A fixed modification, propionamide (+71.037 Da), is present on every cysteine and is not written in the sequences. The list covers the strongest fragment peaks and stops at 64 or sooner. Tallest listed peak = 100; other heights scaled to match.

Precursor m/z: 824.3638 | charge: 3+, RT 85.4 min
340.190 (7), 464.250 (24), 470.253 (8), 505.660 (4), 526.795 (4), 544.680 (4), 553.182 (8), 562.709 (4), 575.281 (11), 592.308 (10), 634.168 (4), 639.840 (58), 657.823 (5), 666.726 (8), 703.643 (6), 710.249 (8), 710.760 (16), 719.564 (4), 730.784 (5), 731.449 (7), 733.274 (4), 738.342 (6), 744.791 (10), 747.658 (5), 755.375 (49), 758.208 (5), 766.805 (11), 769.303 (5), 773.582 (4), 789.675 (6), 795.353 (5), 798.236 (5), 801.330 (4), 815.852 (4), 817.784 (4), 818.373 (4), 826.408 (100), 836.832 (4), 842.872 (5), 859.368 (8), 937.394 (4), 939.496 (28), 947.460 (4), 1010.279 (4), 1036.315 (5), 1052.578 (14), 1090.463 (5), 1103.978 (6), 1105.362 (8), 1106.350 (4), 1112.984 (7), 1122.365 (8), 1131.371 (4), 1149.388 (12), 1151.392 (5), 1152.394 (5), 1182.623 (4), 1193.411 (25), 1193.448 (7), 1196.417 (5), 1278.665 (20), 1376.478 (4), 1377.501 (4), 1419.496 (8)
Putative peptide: TFCGTPDYIAPEIIAYQPYGK plus an iron(III) ion in place of three protons (+52.911 Da), site not determined
Posterior probability: 40%
Also possible: another sequence or form, probability 60%
Fragment annotation: y4 (464.250), y8++ (470.253), y9++ (526.795), y5-NH3 (575.281), y5 (592.308), y11++ (639.840), y6-NH3 (738.342), y6 (755.375), precursor-H2O+++ (818.373), y7 (826.408), y8 (939.496), y9 (1052.578), b9 (1122.365), b10 (1193.411), y11 (1278.665), b12 (1419.496)

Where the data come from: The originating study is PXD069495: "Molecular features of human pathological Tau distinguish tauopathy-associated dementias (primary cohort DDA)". Origin (species): Homo sapiens. Sample details: material: cerebral cortex; clinical group: chronic traumatic encephalopathy; extract: sarkosyl-insoluble fraction. Cleavage enzyme: trypsin. Instrument of acquisition: timsTOF Pro.